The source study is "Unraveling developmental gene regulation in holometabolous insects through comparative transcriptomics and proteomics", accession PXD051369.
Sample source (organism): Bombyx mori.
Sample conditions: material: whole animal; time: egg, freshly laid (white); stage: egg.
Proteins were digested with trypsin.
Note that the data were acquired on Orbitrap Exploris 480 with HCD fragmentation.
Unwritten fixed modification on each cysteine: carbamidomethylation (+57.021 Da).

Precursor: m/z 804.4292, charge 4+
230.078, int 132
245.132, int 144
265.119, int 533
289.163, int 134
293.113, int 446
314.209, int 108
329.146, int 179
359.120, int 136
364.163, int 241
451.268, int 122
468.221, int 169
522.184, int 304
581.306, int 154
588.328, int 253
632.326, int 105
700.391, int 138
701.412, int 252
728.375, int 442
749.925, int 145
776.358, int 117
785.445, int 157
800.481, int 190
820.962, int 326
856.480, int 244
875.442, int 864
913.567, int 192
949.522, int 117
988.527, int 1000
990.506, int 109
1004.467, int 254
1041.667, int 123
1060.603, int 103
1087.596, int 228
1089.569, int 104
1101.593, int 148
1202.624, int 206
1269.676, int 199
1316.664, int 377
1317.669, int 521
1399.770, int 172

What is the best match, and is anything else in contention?
TLVPEHPTDVLDWAAAVDQDKLVIHYIR (very high)

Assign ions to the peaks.
314.21 b3 | 359.12 int(DQD) | 364.16 int(PEH) | 451.27 y3 | 588.33 y4 | 700.39 y11(2+) | 701.41 y5 | 749.93 y12(2+) | 785.45 y13(2+) | 800.48 y6 | 820.96 y14(2+) | 856.48 y15(2+) | 913.57 y7 | 949.52 y16(2+) | 1041.67 y8 | 1089.57 b10 | 1269.68 y22(2+) | 1317.67 b12 | 1399.77 y11